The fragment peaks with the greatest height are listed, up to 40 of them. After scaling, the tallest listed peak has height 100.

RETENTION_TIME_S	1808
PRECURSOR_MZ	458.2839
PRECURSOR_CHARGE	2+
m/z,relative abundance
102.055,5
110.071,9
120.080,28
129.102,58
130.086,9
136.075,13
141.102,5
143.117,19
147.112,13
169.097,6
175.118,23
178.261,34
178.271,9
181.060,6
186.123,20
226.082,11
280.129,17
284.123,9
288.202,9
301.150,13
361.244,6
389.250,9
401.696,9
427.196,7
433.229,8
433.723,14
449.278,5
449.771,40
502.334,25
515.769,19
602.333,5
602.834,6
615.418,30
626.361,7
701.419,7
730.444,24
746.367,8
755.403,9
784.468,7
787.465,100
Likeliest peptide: KGDILTIR (confidence 99%)
Mods: none | Theoretical neutral mass: 914.5549 Da | Mass error: -1.8 ppm | Intensity explained: 47% | Cleavages seen: 7 of 7 | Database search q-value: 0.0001 | From protein: Peripheral myelin protein 2 (PMP2, A0A8I5NZ93) | Residues: 46-53
Explained peaks: 175.118 [y(1) +R], 288.202 [y(2) +I], 389.250 [y(3) +T], 502.334 [y(4) +L], 615.418 [y(5) +I], 730.444 [y(6) +D], 787.465 [y(7) +G], 186.123 [b(2) +KG], 301.150 [b(3) +D], 169.097 [b(2)-17], 284.123 [b(3)-17], 449.278 [prec-18^2], 449.771 [prec-17^2]

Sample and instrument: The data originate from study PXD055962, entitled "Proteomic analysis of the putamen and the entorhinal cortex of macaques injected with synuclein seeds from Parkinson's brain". The peptides come from proteins digested with trypsin. How were the spectra acquired? On Orbitrap Fusion Lumos, using HCD.